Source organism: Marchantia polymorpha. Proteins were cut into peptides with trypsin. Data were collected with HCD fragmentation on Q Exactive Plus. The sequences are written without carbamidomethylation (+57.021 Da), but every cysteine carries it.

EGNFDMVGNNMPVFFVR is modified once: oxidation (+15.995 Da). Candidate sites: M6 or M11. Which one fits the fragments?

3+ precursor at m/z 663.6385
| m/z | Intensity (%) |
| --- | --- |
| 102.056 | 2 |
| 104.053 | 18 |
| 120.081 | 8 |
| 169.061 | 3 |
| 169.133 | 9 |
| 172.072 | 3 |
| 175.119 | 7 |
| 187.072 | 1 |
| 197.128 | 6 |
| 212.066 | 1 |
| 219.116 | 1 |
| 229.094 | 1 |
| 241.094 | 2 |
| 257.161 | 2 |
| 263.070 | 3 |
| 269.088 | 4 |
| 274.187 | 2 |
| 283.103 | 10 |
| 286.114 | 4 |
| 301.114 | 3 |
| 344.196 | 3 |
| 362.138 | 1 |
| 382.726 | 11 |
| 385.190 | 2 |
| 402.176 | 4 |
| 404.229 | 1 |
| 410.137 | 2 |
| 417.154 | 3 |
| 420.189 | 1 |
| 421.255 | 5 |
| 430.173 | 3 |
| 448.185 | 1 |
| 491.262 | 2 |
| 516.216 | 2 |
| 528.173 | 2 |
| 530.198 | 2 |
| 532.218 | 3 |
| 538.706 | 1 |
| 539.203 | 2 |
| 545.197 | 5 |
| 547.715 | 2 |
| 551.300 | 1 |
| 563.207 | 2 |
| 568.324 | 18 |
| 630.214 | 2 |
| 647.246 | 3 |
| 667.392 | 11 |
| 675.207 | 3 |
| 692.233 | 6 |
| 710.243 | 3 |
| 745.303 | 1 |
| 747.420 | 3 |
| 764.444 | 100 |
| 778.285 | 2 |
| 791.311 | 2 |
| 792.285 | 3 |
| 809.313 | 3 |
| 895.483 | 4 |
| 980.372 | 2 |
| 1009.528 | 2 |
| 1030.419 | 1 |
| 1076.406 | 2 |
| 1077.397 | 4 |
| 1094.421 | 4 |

M6 carries the modification: EGNFDM[+15.9949]VGNNMPVFFVR. The signal assigned to b_7+ at 809.313, y_7+ at 895.483 and b_10+ at 1094.421 is compatible with M6 and not with M11.

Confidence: 99%
Annotated peaks:
| m/z | ion |
|---|---|
| 102.056 | a_1+ |
| 104.053 | M immonium |
| 120.081 | F immonium |
| 169.061 | b_2-H2O+ |
| 169.133 | PV-CO internal |
| 172.072 | GN internal |
| 175.119 | y_1+ |
| 187.072 | b_2+ |
| 197.128 | PV internal |
| 229.094 | NN internal |
| 257.161 | y_2-NH3+ |
| 263.070 | DM[+15.9949] internal |
| 274.187 | y_2+ |
| 283.103 | b_3-H2O+ |
| 286.114 | GNN internal |
| 301.114 | b_3+ |
| 344.196 | PVF internal |
| 362.138 | DM[+15.9949]V internal |
| 382.726 | y_6++ |
| 404.229 | y_3-NH3+ |
| 410.137 | FDM[+15.9949] internal |
| 417.154 | GNNM internal |
| 420.189 | a_4+ |
| 421.255 | y_3+ |
| 430.173 | b_4-H2O+ |
| 448.185 | b_4+ |
| 491.262 | PVFF internal |
| 545.197 | b_5-H2O+ |
| 551.300 | y_4-NH3+ |
| 563.207 | b_5+ |
| 568.324 | y_4+ |
| 667.392 | y_5+ |
| 692.233 | b_6-H2O+ |
| 710.243 | b_6+ |
| 747.420 | y_6-NH3+ |
| 764.444 | y_6+ |
| 792.285 | b_7-NH3+ |
| 809.313 | b_7+ |
| 895.483 | y_7+ |
| 980.372 | b_9+ |
| 1009.528 | y_8+ |
| 1030.419 | b_10-CH4SO+ |
| 1076.406 | b_10-H2O+ |
| 1077.397 | b_10-NH3+ |
| 1094.421 | b_10+ |